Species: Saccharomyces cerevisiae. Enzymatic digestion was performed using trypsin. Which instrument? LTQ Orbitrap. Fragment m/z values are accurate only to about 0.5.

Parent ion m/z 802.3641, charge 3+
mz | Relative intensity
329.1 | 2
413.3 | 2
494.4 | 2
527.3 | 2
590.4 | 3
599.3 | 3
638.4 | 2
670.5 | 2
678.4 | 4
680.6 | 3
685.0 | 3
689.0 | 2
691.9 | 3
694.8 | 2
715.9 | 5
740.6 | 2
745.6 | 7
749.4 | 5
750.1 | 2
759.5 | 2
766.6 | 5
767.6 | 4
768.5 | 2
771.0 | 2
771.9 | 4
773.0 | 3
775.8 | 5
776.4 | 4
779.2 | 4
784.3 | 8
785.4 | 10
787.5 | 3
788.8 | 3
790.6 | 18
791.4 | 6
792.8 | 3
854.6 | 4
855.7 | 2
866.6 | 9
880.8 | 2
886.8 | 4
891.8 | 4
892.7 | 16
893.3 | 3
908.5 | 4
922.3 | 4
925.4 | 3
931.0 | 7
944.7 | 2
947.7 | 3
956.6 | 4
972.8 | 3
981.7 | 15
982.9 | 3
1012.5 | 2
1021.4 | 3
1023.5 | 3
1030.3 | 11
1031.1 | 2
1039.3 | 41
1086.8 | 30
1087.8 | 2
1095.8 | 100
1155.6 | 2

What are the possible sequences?
SQLDTEIETHNNDTEALESMK
ID confidence: very high, 99%

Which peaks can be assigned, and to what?
b3 = 329.1, y6 = 678.4, b12++ = 691.9, y12++ = 694.8, y13++ = 745.6, b13++ = 749.4, b7 = 787.5, y15++ = 866.6, y8 = 908.5, y16++ = 931.0, b17++ = 956.6, y17++ = 981.7, y9 = 1023.5, y18-H2O++ or y18-NH3++ = 1030.3, y18++ = 1039.3, y19-H2O++ or y19-NH3++ = 1086.8, y19++ = 1095.8

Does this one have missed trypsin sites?
No missed cleavages.

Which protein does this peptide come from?
GRIP domain-containing protein RUD3 (RUD3, Q12234), residues 329 to 349.

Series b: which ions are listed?
b3, b7, b12, b13 and b17.